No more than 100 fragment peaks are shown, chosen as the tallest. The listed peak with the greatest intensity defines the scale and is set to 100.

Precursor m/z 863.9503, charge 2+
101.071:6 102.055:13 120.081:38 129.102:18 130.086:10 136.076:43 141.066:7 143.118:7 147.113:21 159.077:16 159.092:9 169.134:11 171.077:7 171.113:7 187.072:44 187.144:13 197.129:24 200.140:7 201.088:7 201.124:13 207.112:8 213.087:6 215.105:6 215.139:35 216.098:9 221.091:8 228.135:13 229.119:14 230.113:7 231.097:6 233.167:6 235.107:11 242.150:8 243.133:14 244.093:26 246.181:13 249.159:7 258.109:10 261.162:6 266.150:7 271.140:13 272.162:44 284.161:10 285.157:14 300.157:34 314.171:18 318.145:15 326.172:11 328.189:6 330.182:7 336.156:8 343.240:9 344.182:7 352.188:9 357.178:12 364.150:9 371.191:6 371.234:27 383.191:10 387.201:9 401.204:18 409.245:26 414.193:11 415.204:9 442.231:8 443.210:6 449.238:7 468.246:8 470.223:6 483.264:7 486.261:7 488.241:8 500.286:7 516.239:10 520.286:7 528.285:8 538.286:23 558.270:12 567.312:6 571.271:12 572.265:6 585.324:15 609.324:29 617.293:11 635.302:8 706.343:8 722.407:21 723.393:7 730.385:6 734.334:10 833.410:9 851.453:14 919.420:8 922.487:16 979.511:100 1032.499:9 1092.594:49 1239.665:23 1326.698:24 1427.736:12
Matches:
1) GELTSFLGAEIAEYVK (0.99)
Molecular formula: C79H123N17O26
Calculated monoisotopic mass: 1725.8825 Da
Error: +2.0 ppm
Backbone bonds with an ion: 14 of 15
Measured neutral mass: 1725.886 Da
Residues whose order the peaks leave open: G1-E2
Peak identities: 147.113 [y1] | 246.181 [y2] | 409.245 [y3] | 538.286 [y4] | 609.324 [y5] | 722.407 [y6] | 851.453 [y7] | 922.487 [y8] | 979.511 [y9] | 1092.594 [y10] | 1239.665 [y11] | 1326.698 [y12] | 1427.736 [y13] | 187.072 [b2] | 300.157 [b3] | 401.204 [b4] | 488.241 [b5] | 635.302 [b6] | 129.102 [y1-H2O] | 130.086 [y1-NH3] | 383.191 [b4-H2O] | 470.223 [b5-H2O] | 617.293 [b6-H2O] | 730.385 [b7-H2O] | 159.077 [a2] | 272.162 [a3] | 143.118 [int LG-CO] | 171.113 [int LG] | 187.144 [int LT-CO] | 197.129 [int LT-H2O] | 201.088 [int AE] | 207.112 [int SF-CO] | 215.139 [int LT] | 233.167 [int FL-CO] | 235.107 [int SF] | 242.150 [int LGA] | 243.133 [int EL] | 258.109 [int GAE] | 261.162 [int FL] | 314.171 [int AEI] | 318.145 [int TSF-H2O] | 326.172 [int ELT-H2O] | 336.156 [int TSF] | 344.182 [int ELT] | 364.150 [int AEY] | 371.191 [int LGAE] | 449.238 [int LTSF] | 102.055 [Imm-E] | 120.081 [Imm-F] | 136.076 [Imm-Y]

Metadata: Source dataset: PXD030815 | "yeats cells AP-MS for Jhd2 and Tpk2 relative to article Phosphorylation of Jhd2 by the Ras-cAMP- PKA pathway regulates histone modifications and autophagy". The sample was sourced from Saccharomyces cerevisiae. Sample details: material: affinity-purified protein complexes from cell lysate; medium: YPD rich medium; time: grown to OD600 1.0; extract: anti-FLAG or IgG bead affinity purification, on-bead trypsin digest. The peptides result from digestion with trypsin. The measurements used Q Exactive HF as the mass spectrometer and HCD for fragmentation.